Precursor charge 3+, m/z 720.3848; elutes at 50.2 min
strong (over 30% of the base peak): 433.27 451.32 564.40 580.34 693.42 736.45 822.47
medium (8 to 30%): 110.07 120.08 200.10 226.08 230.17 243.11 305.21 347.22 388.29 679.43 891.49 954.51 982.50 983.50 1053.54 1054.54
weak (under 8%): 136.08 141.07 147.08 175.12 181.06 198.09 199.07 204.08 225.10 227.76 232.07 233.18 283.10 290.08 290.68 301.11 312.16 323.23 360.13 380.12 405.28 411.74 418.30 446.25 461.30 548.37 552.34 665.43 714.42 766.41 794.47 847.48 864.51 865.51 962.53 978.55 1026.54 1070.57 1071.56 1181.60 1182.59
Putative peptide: (+304.21)-QFLEC(+57.02)AQNQGDIK(+304.21), 0.99
Modifications: a TMTpro tag on the N-terminus, carbamidomethylation on C5 and a TMTpro tag on K13 | Calculated mass: 2158.1338 Da | Matched intensity: 75% | Backbone bonds with an ion: 12 of 12 | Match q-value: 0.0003
Interpreted peaks:
451.32: y1
564.40: y2
679.43: y3
736.45: y4
864.51: y5
978.55: y6
433.27: b1
580.34: b2
693.42: b3
822.47: b4
982.50: b5
1053.54: b6
1181.60: b7
847.48: y5-NH3
405.28: a1
552.34: a2
665.43: a3
794.47: a4
954.51: a5
200.10: internal AQ
204.08: internal C(+57.02)A-CO
232.07: internal C(+57.02)A
243.11: internal QN
290.08: internal EC(+57.02)
301.11: internal QGD
360.13: internal C(+57.02)AQ
120.08: Imm-F
305.21: tag ion
865.51: y5 13C
983.50: b5 13C
1054.54: b6 13C

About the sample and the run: Species: Homo sapiens. Experimental condition: material: cells. Proteins were cut into peptides with trypsin. Peptides were fragmented with HCD.